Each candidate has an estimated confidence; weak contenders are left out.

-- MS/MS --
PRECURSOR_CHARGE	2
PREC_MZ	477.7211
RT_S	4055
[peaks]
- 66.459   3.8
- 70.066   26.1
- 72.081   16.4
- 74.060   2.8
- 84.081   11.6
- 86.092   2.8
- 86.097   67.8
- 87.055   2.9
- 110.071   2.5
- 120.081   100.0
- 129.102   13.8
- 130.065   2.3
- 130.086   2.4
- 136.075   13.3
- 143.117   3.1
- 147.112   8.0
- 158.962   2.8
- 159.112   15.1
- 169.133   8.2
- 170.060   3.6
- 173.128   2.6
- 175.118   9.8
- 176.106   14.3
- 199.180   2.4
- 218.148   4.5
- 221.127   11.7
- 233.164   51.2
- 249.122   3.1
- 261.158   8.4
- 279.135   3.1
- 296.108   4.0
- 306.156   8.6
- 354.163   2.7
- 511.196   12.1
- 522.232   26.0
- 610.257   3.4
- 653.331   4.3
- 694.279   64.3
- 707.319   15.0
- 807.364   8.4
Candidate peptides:
* FLGDSEMR	high, 99%
Elemental formula: C40H63N11O14S; Calculated monoisotopic mass: 953.4277 Da; Precursor error: -0.0 ppm; Matched intensity: 61%; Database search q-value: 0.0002; Protein match: DNA repair and recombination protein RDH54 (RDH54, P38086); Precursor neutral mass: 953.428 Da
Ions assigned: 175.118 y1, 306.156 y2, 522.232 y4, 694.279 y6, 807.364 y7, 261.158 b2, 233.164 a2, 86.097 Imm-L/I, 120.081 Imm-F

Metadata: This one is from Saccharomyces cerevisiae. Sample conditions: material: whole cell lysate, affinity pulldown eluate; medium: YPD; time: mid-exponential phase. Digestion was done with trypsin. Which instrument? Q Exactive.